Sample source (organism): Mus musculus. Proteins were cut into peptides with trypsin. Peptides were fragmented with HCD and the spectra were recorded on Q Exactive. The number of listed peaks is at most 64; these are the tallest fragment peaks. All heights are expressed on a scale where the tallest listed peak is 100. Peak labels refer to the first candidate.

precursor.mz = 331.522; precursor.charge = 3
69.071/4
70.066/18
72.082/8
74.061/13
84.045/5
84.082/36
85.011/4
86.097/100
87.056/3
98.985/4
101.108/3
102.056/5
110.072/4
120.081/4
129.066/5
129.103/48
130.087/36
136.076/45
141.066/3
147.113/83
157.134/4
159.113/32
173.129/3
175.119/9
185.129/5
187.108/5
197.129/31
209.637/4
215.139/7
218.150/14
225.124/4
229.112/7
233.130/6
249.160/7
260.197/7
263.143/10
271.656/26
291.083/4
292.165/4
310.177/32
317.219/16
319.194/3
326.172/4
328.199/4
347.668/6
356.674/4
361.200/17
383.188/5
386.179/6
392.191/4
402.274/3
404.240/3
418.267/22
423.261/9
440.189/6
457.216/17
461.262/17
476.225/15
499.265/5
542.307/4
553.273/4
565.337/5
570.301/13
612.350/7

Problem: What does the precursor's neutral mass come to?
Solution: Result 991.544 Da; calc: (m/z − 1.00728) × 3.

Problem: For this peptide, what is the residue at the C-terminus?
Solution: Lysine, symbol K.

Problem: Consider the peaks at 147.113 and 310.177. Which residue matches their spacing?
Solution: It works out to 163.064, which fits tyrosine (Y) (residue mass 163.063).

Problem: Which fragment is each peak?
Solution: 74.061 -> y1++; 84.082 -> imm K-NH3; 86.097 -> imm L/I; 87.056 -> imm N; 101.108 -> imm K; 129.103 -> y1-H2O+; 130.087 -> y1-NH3+; 136.076 -> imm Y; 147.113 -> y1+; 229.112 -> b4++; 292.165 -> y2-H2O+; 310.177 -> y2+; 386.179 -> int NRD; 404.240 -> y6++; 423.261 -> y3+; 440.189 -> b4-NH3+; 457.216 -> b4+; 461.262 -> y7++; 499.265 -> int NRDL; 542.307 -> a5+; 553.273 -> b5-NH3+; 570.301 -> b5+

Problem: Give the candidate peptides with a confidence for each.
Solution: ANRDLIYK [very high]

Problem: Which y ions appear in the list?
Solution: y1, y2, y3, y6 and y7.

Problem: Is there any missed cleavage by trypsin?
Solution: Yes, 1; the enzyme did not cut after R3.